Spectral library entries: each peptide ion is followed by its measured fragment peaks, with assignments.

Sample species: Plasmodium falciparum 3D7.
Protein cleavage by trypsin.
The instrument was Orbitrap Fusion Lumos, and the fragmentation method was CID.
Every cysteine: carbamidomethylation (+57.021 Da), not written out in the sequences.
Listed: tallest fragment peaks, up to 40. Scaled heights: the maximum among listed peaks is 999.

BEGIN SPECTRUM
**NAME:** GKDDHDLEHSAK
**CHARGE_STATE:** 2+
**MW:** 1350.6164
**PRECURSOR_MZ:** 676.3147
305.183	211 (y3+)
416.178	403 (b4+)
424.231	159 (y4-H2O+)
442.241	369 (y4+)
468.730	188 (y8++)
524.230	203 (b9++)
526.251	208 (y9++)
545.241	142
553.230	279 (b5+)
558.738	321 (b10-H2O++)
567.740	214 (b10++)
568.249	219
574.755	380 (y10-H2O++)
583.757	999 (y10++)
585.248	341
594.259	880 (b11-H2O++)
603.264	958 (b11++)
612.269	338
645.325	133
649.300	321
650.267	197
684.369	302 (y6+)
781.343	228 (b7+)
787.503	129
799.398	367 (y7+)
892.383	137 (b8-H2O+)
910.382	384 (b8+)
936.457	676 (y8+)
981.086	150
1047.454	182 (b9+)
1051.466	355 (y9+)
1158.841	270
1166.488	184 (y10+)
1232.428	144
1238.796	144
1288.662	170
1311.708	179
END SPECTRUM
Confidence: secure